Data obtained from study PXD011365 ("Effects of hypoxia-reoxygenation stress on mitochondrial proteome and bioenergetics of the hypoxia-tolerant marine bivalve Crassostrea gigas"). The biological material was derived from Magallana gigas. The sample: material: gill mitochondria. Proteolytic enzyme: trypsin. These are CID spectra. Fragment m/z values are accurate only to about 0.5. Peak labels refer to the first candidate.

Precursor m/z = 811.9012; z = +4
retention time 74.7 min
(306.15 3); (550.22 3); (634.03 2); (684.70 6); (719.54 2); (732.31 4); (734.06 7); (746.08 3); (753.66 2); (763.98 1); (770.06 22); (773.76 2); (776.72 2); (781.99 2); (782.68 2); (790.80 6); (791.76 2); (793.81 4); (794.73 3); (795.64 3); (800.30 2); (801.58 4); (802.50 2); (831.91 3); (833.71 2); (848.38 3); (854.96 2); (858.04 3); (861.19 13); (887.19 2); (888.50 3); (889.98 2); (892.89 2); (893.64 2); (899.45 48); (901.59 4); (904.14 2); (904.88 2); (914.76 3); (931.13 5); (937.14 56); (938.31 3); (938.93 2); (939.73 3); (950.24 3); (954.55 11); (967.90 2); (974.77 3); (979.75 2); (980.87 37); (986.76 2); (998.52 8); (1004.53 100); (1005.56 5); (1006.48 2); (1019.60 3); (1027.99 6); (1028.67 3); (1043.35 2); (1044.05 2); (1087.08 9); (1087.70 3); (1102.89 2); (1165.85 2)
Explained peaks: 306.15 = b3, 550.22 = b5, 770.06 = y21^3, 861.19 = y24^3, 889.98 = b16^2, 899.45 = y25^3, 901.59 = y9, 937.14 = y26^3, 980.87 = y27^3 or b18-18^2, 998.52 = y28-18^3 or y28-17^3, 1004.53 = y28^3, 1019.60 = y19^2
Peptide candidates:
* YAAMLDSADIRDDLDLVTEVHSPSGEVVAR (0.99)
Modified residues: none
Formula: C138H222N38O50S
Calculated monoisotopic mass: 3243.5718 Da
Mass error: +1.2 ppm
Share of listed intensity explained: 66%
Bond coverage: 9 of 29